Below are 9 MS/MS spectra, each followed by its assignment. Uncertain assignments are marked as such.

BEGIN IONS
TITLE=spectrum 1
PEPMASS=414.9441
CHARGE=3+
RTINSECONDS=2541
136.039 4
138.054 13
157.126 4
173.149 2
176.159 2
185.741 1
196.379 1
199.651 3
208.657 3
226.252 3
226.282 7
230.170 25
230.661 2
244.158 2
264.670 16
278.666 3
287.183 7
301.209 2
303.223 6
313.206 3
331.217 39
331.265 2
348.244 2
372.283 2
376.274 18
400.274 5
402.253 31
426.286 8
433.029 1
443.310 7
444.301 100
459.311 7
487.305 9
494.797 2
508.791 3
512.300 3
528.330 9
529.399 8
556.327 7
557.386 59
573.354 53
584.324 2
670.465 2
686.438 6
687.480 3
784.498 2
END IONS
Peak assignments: {"376.27": "y1", "459.31": "y2", "573.35": "y3", "287.18": "y3++", "686.44": "y4", "331.22": "b1", "444.30": "b2", "557.39": "b3", "670.47": "b4", "556.33": "y3-NH3", "278.67": "y3-NH3++", "426.29": "b2-H2O", "303.22": "a1", "230.17": "cleaved tag"}
Shortlist:
* [+229.1629]-TILLNT[-18.0106]K[+229.1629] (very likely, 90%)

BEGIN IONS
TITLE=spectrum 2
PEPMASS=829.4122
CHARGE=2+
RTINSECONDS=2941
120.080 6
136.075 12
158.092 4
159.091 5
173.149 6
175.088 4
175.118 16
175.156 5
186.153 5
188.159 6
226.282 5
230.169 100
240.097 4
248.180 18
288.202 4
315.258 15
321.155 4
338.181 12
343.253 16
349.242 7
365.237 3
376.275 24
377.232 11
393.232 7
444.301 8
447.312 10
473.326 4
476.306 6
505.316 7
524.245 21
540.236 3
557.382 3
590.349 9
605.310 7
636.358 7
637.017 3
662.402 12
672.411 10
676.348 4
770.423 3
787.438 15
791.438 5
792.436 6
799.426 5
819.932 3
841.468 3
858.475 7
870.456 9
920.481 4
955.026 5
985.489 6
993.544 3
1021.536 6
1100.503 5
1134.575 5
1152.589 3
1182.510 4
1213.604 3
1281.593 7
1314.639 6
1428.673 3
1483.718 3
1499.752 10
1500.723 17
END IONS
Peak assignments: {"175.12": "y1", "338.18": "y2", "524.25": "y4", "1182.51": "y9", "1281.59": "y10", "476.31": "b2", "590.35": "b3", "920.48": "b5", "1134.58": "b7", "158.09": "y1-NH3", "321.16": "y2-NH3", "349.24": "a1", "120.08": "imm(F)", "136.08": "imm(Y)", "159.09": "imm(W)", "230.17": "cleaved tag"}
Shortlist:
* [+229.1629]-FVNW[+15.9949]QVDGEYR (likely, 75%)

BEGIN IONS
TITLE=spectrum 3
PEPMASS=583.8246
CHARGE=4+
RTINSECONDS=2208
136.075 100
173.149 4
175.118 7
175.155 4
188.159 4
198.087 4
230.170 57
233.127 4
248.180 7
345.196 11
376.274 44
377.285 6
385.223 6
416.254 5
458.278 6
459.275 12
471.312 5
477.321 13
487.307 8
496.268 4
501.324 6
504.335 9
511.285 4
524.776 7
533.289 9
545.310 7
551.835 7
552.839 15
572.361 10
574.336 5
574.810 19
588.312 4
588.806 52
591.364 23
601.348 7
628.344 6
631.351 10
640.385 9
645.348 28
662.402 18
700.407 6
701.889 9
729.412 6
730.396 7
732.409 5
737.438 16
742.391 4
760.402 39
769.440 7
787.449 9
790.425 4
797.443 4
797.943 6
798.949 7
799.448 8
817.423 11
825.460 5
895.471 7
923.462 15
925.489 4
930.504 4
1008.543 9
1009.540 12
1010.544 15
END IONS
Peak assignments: {"376.27": "y1", "504.34": "y2", "601.35": "y3", "730.40": "y4", "817.42": "y5", "930.50": "y6", "345.20": "b1", "416.25": "b3++", "496.27": "b4++", "524.78": "b5++", "588.81": "b6++", "645.35": "b7++", "701.89": "b8++", "487.31": "y2-NH3", "742.39": "y11-H2O++", "230.17": "cleaved tag"}
Shortlist:
* [+229.1629]-DK[+229.1629]EC[+57.0215]GQLLISEN[-17.0265]QK[+229.1629] (likely, 70%)

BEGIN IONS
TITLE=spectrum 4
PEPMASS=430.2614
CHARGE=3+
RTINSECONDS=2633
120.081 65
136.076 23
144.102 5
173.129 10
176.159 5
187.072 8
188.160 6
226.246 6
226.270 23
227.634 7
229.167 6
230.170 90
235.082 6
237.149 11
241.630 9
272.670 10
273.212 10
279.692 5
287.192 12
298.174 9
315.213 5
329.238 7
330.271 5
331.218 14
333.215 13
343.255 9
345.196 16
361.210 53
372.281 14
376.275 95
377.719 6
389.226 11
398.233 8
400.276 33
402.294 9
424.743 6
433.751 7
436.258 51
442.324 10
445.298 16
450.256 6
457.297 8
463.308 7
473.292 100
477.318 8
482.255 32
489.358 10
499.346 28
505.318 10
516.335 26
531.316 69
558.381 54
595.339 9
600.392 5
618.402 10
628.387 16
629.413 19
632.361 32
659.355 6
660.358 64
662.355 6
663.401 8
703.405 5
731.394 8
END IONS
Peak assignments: {"376.28": "y1", "445.30": "y2", "558.38": "y3", "279.69": "y3++", "629.41": "y4", "315.21": "y4++", "361.21": "b1", "531.32": "b3", "660.36": "b4", "731.39": "b5", "333.22": "a1", "632.36": "a4", "703.41": "a5", "230.17": "cleaved tag"}
Shortlist:
* [+229.1629]-MLGEALS[-18.0106]K[+229.1629] (very likely, 85%)

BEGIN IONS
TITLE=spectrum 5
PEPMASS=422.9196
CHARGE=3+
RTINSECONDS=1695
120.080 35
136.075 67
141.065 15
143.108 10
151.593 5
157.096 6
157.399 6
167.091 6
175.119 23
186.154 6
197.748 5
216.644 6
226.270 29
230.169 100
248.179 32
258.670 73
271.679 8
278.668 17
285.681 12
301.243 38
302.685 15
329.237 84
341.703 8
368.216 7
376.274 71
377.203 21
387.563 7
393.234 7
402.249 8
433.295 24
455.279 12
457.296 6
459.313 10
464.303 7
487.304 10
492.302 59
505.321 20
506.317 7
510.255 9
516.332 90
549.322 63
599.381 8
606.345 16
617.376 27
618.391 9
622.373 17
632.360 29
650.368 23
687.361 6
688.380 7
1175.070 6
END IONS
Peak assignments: {"376.27": "y1", "459.31": "y2", "516.33": "y3", "258.67": "y3++", "617.38": "y4", "329.24": "b1", "492.30": "b2", "549.32": "b3", "650.37": "b4", "632.36": "b4-H2O", "301.24": "a1", "464.30": "a2", "622.37": "a4", "141.07": "internal-GT[-18.0106]", "136.08": "imm(Y)", "230.17": "cleaved tag"}
Shortlist:
* [+229.1629]-VYGTTGT[-18.0106]K[+229.1629] (very likely, 90%)

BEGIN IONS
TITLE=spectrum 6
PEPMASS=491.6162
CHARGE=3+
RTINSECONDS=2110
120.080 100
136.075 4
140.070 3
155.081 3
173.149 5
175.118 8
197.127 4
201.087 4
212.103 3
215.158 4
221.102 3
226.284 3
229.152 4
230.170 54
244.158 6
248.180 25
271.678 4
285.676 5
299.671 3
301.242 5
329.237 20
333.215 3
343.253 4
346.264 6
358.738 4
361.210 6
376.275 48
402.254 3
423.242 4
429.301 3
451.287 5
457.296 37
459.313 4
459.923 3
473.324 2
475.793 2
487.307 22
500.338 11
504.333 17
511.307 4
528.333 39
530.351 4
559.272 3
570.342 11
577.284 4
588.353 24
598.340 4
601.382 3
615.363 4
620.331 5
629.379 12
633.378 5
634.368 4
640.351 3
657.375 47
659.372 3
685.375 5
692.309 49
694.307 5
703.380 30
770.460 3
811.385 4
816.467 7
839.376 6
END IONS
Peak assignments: {"376.28": "y1", "459.31": "y2", "588.35": "y3", "703.38": "y4", "816.47": "y5", "329.24": "b1", "457.30": "b2", "528.33": "b3", "657.38": "b4", "770.46": "b5", "570.34": "y3-H2O", "285.68": "y3-H2O++", "685.38": "y4-H2O", "511.31": "b3-NH3", "640.35": "b4-NH3", "301.24": "a1", "429.30": "a2", "500.34": "a3", "629.38": "a4", "201.09": "internal-AE", "230.17": "cleaved tag"}
Shortlist:
* [+229.1629]-VQAELDET[-18.0106]K[+229.1629] (very likely, 85%)

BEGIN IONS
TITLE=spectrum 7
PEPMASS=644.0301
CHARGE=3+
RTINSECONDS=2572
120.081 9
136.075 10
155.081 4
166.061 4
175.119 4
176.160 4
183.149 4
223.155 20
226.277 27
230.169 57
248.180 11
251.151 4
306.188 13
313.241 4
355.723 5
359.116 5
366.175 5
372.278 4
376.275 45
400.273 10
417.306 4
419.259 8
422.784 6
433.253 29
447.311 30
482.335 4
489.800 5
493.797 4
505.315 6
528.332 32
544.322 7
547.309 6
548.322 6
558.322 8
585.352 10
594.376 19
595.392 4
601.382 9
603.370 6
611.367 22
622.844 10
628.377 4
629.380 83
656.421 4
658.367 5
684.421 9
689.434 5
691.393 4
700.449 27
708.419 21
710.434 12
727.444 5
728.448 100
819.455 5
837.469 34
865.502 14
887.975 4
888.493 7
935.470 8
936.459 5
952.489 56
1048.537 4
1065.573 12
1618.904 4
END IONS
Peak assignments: {"376.28": "y1", "447.31": "y2", "594.38": "y3", "708.42": "y4", "837.47": "y5", "952.49": "y6", "1065.57": "y7", "400.27": "b2", "528.33": "b3", "629.38": "b4", "728.45": "b5", "865.50": "b6", "433.25": "b6++", "489.80": "b7++", "547.31": "b8++", "691.39": "y4-NH3", "819.46": "y5-H2O", "935.47": "y6-NH3", "1048.54": "y7-NH3", "611.37": "b4-H2O", "710.43": "b5-H2O", "372.28": "a2", "601.38": "a4", "700.45": "a5", "223.16": "internal-HI-CO", "251.15": "internal-HI", "359.12": "internal-N[+0.9840]EN", "366.18": "internal-HIN[+0.9840]", "120.08": "imm(F)", "230.17": "cleaved tag"}
Shortlist:
* [+229.1629]-GLQTVHIN[+0.9840]ENFAK[+229.1629] (near certain, 99%)

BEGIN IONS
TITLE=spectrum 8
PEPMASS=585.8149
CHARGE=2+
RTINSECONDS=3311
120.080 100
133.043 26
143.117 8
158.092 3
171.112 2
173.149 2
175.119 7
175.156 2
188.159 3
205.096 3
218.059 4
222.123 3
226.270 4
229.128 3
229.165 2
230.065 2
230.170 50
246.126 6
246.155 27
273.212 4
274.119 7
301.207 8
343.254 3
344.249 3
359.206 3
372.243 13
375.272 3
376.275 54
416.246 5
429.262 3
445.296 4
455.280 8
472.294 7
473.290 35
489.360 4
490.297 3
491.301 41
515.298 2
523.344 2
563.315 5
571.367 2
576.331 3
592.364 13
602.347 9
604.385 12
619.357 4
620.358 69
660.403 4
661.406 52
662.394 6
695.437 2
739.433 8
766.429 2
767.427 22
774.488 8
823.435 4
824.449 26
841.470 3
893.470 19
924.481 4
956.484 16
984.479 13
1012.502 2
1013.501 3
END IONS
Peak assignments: {"175.12": "y1", "246.16": "y2", "416.25": "b1", "563.32": "b2", "662.39": "b3", "924.48": "b5", "158.09": "y1-NH3", "229.13": "y2-NH3", "120.08": "imm(F)", "230.17": "cleaved tag"}
Shortlist:
* [+229.1629]-WFVFDAR selected as M+1 (toss-up, 50%)

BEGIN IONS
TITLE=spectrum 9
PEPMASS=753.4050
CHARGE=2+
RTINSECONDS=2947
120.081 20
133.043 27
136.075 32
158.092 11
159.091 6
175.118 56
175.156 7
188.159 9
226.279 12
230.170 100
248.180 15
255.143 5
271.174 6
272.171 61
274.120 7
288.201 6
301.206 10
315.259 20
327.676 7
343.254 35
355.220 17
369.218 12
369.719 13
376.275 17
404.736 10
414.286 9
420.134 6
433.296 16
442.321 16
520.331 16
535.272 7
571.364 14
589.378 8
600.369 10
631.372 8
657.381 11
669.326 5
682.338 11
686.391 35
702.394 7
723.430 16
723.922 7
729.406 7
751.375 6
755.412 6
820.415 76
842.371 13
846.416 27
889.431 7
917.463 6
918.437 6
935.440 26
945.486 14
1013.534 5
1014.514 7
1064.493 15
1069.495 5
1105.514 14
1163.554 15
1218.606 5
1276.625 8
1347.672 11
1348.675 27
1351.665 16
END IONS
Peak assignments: {"175.12": "y1", "288.20": "y2", "820.42": "y6", "935.44": "y7", "1064.49": "y8", "1163.55": "y9", "343.25": "b1", "442.32": "b2", "571.36": "b3", "686.39": "b4", "846.42": "b5", "945.49": "b6", "1105.51": "b7", "1218.61": "b8", "158.09": "y1-NH3", "271.17": "y2-NH3", "315.26": "a1", "420.13": "internal-C[+57.0215]VC[+57.0215]", "133.04": "imm(C(cam))", "230.17": "cleaved tag"}
Shortlist:
* [+229.1629]-LVEN[+0.9840]C[+57.0215]VC[+57.0215]LLR (near certain, 99%)

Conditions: Derived from Homo sapiens. Experimental condition: strain: SaOS-2; material: osteosarcoma cells; tmt mix: MST4 overexpression and empty vector control, three replicates each. The digestion used trypsin. Mass spectrometer Orbitrap Fusion, fragmentation HCD.